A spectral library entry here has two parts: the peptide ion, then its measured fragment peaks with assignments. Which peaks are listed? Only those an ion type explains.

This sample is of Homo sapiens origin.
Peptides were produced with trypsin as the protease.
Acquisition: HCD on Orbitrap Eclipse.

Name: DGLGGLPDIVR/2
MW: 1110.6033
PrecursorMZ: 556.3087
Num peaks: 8
171.113 71 internal-GL
175.119 70 y(1)
286.141 90 b(3)
300.179 70 y(5)++
387.271 214 y(3)
599.351 841 y(5)
769.456 309 y(7)
826.475 999 y(8)
Confidence: high, 99%

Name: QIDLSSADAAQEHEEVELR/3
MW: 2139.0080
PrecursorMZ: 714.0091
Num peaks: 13
214.155 452 a(2)
288.203 373 y(2)
340.152 251 b(3)-NH3
645.358 249 y(5)
655.817 688 y(11)++
708.005 355 precursor-H2O+++
748.853 305 y(13)++
792.365 658 y(14)++
835.886 999 y(15)++
892.423 263 y(16)++
911.458 364 y(7)
949.937 532 y(17)++
1239.582 277 y(10)
Confidence: high, 99%

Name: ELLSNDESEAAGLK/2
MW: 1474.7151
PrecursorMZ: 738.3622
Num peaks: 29
129.102 93 y(1)-H2O
147.113 128 y(1)
173.128 70 internal-LS-CO
183.113 51 internal-LS-H2O
201.123 392 internal-LS
215.138 778 a(2)
225.124 127 b(2)-H2O
243.133 617 b(2)
317.107 38 internal-SND
317.217 201 y(3)
338.206 100 b(3)-H2O
356.218 80 b(3)
388.253 150 y(4)
425.236 48 b(4)-H2O
459.291 178 y(5)
588.338 82 y(6)
675.366 255 y(7)
729.360 457 precursor-H2O++
786.397 49 y(8)-H2O
804.414 264 y(8)
919.436 398 y(9)
1016.453 73 y(10)-NH3
1033.479 435 y(10)
1102.497 79 y(11)-H2O
1103.484 124 y(11)-NH3
1120.508 999 y(11)
1215.584 44 y(12)-H2O
1216.563 52 y(12)-NH3
1233.589 329 y(12)
Confidence: high, 99%

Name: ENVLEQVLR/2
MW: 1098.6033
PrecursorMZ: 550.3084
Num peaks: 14
175.118 274 y(1)
216.099 47 a(2)
226.082 277 b(2)-H2O
244.092 403 b(2)
288.203 118 y(2)
325.150 220 b(3)-H2O
343.160 78 b(3)
387.271 83 y(3)
515.327 278 y(4)
626.363 126 y(5)-H2O
627.349 64 y(5)-NH3
644.370 999 y(5)
757.455 974 y(6)
856.524 315 y(7)
Confidence: high, 99%

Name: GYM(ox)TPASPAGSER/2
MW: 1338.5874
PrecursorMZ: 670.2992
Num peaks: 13
136.076 78 immonium Y
175.119 110 y(1)
193.097 89 a(2)
221.093 139 b(2)
368.129 118 b(3)
436.217 119 y(9)++
519.254 456 y(5)
551.246 118 y(11)-H2O++
616.305 185 y(6)
703.337 133 y(7)
774.362 65 y(8)
871.424 999 y(9)
972.472 234 y(10)
Confidence: high, 99%